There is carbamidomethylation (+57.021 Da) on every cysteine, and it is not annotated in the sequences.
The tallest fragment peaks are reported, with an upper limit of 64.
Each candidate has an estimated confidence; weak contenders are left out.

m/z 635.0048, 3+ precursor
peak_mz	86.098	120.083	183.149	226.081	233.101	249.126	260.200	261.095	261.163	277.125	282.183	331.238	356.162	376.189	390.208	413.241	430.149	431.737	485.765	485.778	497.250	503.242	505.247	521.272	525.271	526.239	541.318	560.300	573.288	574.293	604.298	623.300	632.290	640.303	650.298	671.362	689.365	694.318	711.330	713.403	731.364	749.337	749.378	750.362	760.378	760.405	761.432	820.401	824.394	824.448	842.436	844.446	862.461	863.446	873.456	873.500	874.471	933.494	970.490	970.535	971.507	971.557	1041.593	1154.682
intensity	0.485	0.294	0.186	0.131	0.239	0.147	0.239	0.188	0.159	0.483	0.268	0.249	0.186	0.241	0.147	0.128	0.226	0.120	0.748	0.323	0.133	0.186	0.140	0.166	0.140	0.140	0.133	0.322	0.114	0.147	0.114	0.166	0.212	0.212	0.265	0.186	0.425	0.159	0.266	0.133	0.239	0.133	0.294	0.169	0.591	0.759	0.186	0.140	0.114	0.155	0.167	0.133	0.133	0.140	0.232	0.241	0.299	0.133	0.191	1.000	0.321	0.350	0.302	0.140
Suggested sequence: EMIFEVLAPLAENDAIK
P(correct): 99%
Modifications: none | Molecular formula: C86H139N19O27S | Calculated monoisotopic mass: 1901.9809 Da | Bonds covered: 9 of 16 | Protein: Rap1 GTPase-GDP dissociation stimulator 1 (RAP1GDS1, P52306) | Residues: 242-258 | Organism: Homo sapiens | Stretches of unproven order: E1-M2, I3-E5, V6-L7, A11-E12, N13-D14, I16-K17
Assigned peaks:
imm L/I: 86.098
imm F: 120.083
a2: 233.101
y2: 260.200
b2: 261.095
internal LAP: 282.183
y3: 331.238
b3-H2O: 356.162
internal FEV: 376.189
internal IFE: 390.208
internal EVLA: 413.241
y9^2: 485.765
b4-H2O: 503.242
y10^2: 521.272
internal PLAEN: 525.271
y5: 560.300
b5-H2O: 632.290
b5: 650.298
y7: 760.378
b7-H2O: 844.446
y8: 873.456
b8: 933.494
y9: 970.535

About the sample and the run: Organism: Homo sapiens. Deep one-shot shotgun proteome profiling of an adult human dermal fibroblast cell line using a two-meter monolithic silica C18 capillary column without prefractionation. Triplicate measurements were merged to build a customised protein database for a project on iPS cells. Protease used: trypsin. Mass spectrometer: TripleTOF 5600.